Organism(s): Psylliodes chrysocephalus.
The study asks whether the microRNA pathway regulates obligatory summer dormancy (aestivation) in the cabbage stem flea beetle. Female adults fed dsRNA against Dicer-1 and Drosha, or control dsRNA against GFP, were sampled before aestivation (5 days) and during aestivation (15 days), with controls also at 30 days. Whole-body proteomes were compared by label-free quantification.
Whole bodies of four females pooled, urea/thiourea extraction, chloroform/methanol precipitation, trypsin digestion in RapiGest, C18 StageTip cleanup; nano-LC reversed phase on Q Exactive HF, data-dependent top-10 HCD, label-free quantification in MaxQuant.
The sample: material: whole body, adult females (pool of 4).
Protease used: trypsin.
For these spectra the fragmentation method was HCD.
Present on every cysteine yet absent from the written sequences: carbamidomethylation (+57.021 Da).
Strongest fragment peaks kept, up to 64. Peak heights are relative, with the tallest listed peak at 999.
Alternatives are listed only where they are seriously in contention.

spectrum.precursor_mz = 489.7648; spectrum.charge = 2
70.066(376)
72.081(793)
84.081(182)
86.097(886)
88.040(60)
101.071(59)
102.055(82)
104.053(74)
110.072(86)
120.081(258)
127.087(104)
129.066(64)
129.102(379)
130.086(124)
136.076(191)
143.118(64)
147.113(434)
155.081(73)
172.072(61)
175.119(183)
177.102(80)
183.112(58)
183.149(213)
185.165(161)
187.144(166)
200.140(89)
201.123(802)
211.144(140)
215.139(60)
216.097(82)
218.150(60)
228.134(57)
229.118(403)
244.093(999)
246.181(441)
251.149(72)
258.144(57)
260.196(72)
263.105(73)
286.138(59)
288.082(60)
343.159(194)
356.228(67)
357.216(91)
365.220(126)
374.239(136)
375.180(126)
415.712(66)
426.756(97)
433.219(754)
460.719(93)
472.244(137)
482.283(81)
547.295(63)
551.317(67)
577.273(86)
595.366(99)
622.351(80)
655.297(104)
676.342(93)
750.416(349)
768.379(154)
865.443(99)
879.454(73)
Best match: VQ(+0.98)GAASVFAK
Confidence in the match: 99%
Calculated mass: 977.5182 Da
Mass error: -3.2 ppm
Intensity explained: 36%
Bond coverage: 8 of 9
From protein: Apolipophorin (PSYICH_LOCUS3168, A0A9P0CET2)
Residues: 1723-1732
Neutral mass: 977.515 Da
Order taken from the database: S6-V7
Explained peaks:
72.08,imm. V
84.08,imm. K-NH3
120.08,imm. F
129.10,y1-H2O
130.09,y1-NH3
147.11,y1
200.14,y2-H2O
201.12,a2
218.15,y2
229.12,b2
258.14,a3
286.14,b3
365.22,y3
551.32,y5
622.35,y6
750.42,y8
879.45,y9